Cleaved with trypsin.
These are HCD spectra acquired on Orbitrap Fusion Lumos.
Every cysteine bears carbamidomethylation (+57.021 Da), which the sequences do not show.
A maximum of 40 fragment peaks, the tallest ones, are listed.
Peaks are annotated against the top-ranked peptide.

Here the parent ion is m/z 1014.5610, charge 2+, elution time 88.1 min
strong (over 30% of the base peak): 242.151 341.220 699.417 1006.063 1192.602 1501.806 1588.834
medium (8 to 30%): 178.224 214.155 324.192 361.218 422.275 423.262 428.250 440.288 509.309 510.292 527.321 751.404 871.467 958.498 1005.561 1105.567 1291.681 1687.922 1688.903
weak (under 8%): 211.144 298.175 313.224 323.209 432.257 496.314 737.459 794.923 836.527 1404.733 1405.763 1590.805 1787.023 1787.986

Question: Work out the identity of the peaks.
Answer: y(3) +SVR = 361.22, y(4) +A = 432.26, y(7) +GPI = 699.42, y(9) +GD = 871.47, y(10) +S = 958.50, y(11) +F = 1105.57, y(12) +S = 1192.60, y(15) +PLV = 1501.81, y(15)++ = 751.40, y(16) +S = 1588.83, y(16)++ = 794.92, y(17) +V = 1687.92, b(2) +QL = 242.15, b(3) +V = 341.22, b(4) +V = 440.29, b(5) +S = 527.32, b(7) +PL = 737.46, b(8) +V = 836.53, b(3)-H2O = 323.21, b(3)-NH3 = 324.19, b(4)-H2O = 422.28, b(4)-NH3 = 423.26, b(5)-H2O = 509.31, b(5)-NH3 = 510.29, a(2) = 214.16, a(3) = 313.22, precursor-H2O++ = 1005.56, internal PL = 211.14, internal SPL = 298.18, precursor-H2O++ 13C = 1006.06

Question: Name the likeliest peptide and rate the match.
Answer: QLVVSPLVSFSGDGPIASVR (confidence 99%)

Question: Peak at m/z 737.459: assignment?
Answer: m/z 737.459 = b(7); the first 7 residues (QLVVSPL), charge 1+.

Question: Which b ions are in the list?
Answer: b2, b3, b4, b5, b7 and b8.